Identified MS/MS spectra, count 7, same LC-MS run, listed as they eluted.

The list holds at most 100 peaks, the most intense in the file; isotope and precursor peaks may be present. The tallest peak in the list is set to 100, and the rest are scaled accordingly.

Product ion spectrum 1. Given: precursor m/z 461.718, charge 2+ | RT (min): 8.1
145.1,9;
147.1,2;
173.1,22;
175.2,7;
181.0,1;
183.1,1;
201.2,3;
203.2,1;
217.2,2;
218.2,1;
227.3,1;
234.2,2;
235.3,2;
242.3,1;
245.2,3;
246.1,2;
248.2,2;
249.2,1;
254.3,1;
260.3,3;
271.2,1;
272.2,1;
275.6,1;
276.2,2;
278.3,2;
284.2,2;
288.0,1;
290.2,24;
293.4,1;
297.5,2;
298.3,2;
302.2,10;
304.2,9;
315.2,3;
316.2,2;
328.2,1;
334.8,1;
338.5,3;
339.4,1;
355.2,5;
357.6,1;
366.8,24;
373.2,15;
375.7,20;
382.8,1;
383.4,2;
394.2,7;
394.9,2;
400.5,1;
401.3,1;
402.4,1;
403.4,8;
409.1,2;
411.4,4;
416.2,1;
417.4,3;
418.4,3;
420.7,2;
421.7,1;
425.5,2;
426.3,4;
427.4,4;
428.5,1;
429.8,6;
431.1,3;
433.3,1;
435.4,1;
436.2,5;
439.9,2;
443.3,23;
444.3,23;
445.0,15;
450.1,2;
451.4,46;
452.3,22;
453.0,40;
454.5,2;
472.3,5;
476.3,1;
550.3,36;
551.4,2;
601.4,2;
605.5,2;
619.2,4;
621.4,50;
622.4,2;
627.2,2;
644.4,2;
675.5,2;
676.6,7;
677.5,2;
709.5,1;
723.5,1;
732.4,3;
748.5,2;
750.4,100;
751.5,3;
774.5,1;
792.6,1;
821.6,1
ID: TAEAVM[Oxidation]ER 99%
Calculated mass: 921.4226 Da
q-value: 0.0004
From protein: Uridine kinase (udk_1, A0A0N7IAF1)
Marked peaks:
  145.1 a(2)
  173.1 b(2)
  175.2 y(1)
  302.2 b(3)
  304.2 y(2)
  355.2 b(4)-H2O
  366.8 y(6)-H2O++
  373.2 b(4)
  375.7 y(6)++
  411.4 y(7)++
  451.4 y(3)
  453.0 prec-H2O++
  472.3 b(5)
  550.3 y(4)
  551.4 y(4) M+1
  621.4 y(5)
  622.4 y(5) M+1
  732.4 y(6)-H2O
  748.5 b(7)
  750.4 y(6)
  751.5 y(6) M+1

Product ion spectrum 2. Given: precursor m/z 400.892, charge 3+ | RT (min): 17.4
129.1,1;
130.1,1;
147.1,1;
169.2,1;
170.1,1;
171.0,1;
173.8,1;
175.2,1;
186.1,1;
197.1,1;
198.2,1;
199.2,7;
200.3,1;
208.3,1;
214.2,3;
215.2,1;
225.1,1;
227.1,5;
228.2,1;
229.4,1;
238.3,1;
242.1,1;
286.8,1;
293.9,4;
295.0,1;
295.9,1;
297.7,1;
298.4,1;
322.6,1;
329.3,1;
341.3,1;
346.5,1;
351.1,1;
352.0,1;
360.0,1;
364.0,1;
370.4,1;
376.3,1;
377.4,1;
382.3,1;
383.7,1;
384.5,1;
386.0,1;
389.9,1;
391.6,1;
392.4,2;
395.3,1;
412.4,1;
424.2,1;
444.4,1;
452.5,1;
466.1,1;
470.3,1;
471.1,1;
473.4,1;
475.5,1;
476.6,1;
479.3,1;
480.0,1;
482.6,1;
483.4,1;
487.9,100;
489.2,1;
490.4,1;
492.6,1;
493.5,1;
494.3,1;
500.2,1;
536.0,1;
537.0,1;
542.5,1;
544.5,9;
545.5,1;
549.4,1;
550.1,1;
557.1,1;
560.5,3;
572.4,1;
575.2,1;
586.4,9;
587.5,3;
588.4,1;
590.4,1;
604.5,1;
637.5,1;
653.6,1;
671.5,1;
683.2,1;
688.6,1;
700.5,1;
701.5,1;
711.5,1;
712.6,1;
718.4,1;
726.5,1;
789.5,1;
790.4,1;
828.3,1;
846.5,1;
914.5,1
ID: LIANAQDEAKK 90%
Calculated mass: 1199.6510 Da
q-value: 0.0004
Marked peaks:
  199.2 a(2)
  227.1 b(2)
  487.9 y(9)++
  544.5 y(10)++

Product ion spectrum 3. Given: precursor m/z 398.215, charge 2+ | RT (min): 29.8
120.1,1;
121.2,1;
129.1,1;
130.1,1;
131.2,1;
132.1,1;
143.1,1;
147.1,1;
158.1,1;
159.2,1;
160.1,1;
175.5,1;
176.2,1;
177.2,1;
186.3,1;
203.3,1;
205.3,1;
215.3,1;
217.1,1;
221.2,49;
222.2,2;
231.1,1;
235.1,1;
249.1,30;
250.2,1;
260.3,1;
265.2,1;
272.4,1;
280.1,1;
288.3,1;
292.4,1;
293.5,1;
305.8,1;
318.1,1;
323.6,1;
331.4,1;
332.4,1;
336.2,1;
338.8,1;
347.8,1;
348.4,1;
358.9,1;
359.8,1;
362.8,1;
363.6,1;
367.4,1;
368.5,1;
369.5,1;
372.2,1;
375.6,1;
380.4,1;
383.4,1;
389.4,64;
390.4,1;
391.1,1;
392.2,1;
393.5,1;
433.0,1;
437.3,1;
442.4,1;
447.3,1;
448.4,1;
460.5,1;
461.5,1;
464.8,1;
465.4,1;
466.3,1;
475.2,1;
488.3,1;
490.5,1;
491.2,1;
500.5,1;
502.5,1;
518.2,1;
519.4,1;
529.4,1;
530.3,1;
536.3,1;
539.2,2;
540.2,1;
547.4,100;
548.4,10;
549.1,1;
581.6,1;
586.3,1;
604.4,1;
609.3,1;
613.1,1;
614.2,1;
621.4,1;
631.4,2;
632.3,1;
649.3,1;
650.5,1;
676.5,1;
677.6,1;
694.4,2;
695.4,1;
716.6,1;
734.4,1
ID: TFSEALK 99%
Calculated mass: 794.4174 Da
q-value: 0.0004
Marked peaks:
  221.2 a(2)
  249.1 b(2)
  389.4 prec-H2O++
  547.4 y(5)
  548.4 y(5) M+1
  694.4 y(6)
  695.4 y(6) M+1

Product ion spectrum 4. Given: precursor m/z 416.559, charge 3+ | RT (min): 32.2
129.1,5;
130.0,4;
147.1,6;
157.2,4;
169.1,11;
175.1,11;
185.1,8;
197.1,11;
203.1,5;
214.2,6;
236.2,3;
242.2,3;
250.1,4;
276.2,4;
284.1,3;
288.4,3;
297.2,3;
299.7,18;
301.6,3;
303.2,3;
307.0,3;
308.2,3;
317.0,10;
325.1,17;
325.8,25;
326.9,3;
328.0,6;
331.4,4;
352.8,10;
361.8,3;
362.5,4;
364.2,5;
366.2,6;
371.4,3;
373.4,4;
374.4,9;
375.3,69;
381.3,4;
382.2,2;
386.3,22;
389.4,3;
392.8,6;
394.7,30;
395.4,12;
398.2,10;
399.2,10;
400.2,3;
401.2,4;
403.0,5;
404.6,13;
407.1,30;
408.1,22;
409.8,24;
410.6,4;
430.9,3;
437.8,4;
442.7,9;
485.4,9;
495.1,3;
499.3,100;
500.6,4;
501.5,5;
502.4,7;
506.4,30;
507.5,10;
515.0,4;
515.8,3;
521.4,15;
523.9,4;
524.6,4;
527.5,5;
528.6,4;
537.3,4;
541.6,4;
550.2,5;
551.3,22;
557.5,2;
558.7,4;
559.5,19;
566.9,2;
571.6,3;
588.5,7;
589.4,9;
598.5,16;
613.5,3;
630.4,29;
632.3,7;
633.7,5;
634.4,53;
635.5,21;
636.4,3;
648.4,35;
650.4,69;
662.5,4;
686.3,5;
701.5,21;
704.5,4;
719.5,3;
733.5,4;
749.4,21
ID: KGEAIVEM[Oxidation]NLK 99%
Calculated mass: 1246.6591 Da
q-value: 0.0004
Marked peaks:
  147.1 y(1)
  169.1 b(2)-NH3
  297.2 b(3)-H2O
  299.7 b(6)++
  325.8 y(5)++
  374.4 y(3)
  375.3 y(6)++
  386.3 b(4)
  499.3 b(5)
  521.4 y(4)
  551.3 b(10)++ or y(10)-H2O++
  598.5 b(6)
  650.4 y(5)
  749.4 y(6)

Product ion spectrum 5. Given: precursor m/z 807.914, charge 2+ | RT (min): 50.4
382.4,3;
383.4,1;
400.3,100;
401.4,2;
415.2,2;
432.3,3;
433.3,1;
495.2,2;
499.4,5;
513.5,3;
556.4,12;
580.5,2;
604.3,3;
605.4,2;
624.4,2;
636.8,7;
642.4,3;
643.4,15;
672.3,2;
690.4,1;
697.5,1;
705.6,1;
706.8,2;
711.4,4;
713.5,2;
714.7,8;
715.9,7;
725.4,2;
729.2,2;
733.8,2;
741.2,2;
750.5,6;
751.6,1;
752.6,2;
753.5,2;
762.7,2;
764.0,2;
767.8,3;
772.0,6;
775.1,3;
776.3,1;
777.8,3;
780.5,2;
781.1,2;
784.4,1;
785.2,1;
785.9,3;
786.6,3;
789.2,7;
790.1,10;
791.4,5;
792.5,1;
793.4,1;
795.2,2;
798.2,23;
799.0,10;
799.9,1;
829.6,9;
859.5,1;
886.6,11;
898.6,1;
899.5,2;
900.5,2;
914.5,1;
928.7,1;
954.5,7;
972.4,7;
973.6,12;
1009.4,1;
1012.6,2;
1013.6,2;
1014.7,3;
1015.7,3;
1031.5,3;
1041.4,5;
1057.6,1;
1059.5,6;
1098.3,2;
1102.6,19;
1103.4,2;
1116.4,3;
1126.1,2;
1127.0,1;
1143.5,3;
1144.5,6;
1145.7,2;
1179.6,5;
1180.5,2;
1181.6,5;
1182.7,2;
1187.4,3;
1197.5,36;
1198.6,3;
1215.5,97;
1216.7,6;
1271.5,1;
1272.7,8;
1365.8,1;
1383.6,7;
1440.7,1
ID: IASAGIESGWSGVPAGR 99%
Calculated mass: 1613.8162 Da
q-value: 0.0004
Marked peaks:
  400.3 y(4) or b(5)
  495.2 b(6)-H2O
  499.4 y(5)
  513.5 b(6)
  556.4 y(6)
  624.4 b(7)-H2O
  642.4 b(7)
  643.4 y(7)
  711.4 b(8)-H2O
  786.6 b(9)
  829.6 y(8)
  886.6 y(9)
  954.5 b(10)-H2O
  972.4 b(10)
  973.6 y(10)
  1041.4 b(11)-H2O
  1059.5 b(11)
  1102.6 y(11)
  1103.4 y(11) M+1
  1197.5 b(13)-H2O
  1215.5 y(12)
  1216.7 y(12) M+1
  1272.7 y(13)
  1383.6 b(15)

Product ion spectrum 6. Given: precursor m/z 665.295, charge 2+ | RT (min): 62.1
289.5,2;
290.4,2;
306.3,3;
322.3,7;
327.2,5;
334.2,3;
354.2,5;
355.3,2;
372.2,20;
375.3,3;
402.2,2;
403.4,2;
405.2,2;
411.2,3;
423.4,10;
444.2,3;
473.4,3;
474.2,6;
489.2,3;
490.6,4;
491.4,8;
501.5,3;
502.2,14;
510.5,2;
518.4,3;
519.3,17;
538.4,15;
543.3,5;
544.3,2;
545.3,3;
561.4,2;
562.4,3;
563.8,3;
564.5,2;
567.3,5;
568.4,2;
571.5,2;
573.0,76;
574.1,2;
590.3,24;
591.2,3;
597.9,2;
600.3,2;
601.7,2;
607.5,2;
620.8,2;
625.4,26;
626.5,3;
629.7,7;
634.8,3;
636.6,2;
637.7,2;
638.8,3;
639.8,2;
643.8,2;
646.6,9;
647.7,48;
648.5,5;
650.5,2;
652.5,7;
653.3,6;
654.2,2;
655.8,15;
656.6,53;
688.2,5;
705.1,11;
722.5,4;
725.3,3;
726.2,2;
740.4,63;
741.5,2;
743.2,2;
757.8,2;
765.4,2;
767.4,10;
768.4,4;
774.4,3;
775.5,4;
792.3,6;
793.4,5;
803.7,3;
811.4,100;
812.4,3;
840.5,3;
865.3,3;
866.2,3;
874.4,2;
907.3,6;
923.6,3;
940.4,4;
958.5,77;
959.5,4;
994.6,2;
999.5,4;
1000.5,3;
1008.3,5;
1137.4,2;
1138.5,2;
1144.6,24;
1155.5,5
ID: ANWFADSDTFR 99%
Calculated mass: 1328.5786 Da
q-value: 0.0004
Marked peaks:
  322.3 y(2)
  354.2 b(3)-H2O
  372.2 b(3)
  423.4 y(3)
  491.4 a(4)
  502.2 b(4)-NH3
  519.3 b(4)
  538.4 y(4)
  562.4 a(5)
  573.0 y(9)++
  590.3 b(5)
  591.2 b(5) M+1
  625.4 y(5)
  626.5 y(5) M+1
  656.6 prec-H2O++
  740.4 y(6)
  741.5 y(6) M+1
  774.4 b(7)-H2O
  792.3 b(7)
  811.4 y(7)
  812.4 y(7) M+1
  958.5 y(8)
  959.5 y(8) M+1
  1138.5 b(10)-NH3
  1144.6 y(9)
  1155.5 b(10)

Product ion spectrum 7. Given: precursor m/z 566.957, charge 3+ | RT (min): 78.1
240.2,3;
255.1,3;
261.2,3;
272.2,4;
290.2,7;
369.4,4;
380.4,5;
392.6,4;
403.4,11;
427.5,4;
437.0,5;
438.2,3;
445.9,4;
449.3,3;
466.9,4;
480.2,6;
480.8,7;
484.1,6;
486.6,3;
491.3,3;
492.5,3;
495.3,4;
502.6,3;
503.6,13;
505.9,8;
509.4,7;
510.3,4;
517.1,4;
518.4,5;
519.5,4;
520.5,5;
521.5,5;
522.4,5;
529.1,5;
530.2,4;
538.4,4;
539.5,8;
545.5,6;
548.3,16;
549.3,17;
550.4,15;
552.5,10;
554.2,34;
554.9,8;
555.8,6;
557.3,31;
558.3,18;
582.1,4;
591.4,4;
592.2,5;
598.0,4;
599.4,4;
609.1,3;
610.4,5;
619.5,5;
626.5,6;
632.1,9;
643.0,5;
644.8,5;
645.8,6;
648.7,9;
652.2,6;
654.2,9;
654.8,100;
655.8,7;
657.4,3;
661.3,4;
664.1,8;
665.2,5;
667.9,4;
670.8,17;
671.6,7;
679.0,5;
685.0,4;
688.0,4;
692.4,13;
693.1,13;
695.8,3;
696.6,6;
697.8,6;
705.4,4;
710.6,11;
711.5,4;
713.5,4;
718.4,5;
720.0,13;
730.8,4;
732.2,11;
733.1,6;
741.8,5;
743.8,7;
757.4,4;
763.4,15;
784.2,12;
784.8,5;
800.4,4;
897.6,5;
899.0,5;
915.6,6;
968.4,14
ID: TDLVELIDSYFLDR 99%
Calculated mass: 1697.8512 Da
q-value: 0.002
Marked peaks:
  290.2 y(2)
  403.4 y(3)
  713.5 y(5)
  800.4 y(6)
  915.6 y(7)
  968.4 b(9)-H2O

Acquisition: The sample under study is from Bacteroides thetaiotaomicron. Bacteroides thetaiotaomicron strain 3731 was grown on seaweed-derived carrageenan or galactose as the sole carbon source, in triplicate. Soluble, secreted and membrane proteomes were enriched and analysed by LC-MS/MS to find proteins used in seaweed polysaccharide degradation. Cells harvested in mid-exponential phase; soluble proteome by sonication, then SDS-PAGE with 10 gel slices and trypsin digestion; nano-UPLC C18 reversed-phase on LTQ-Orbitrap. Recorded for this sample: strain: 3731. Digestion protease: trypsin. MS instrument: LTQ Orbitrap Classic | fragmentation: CID. Fragments were measured at unit resolution, so match them within 0.5 m/z.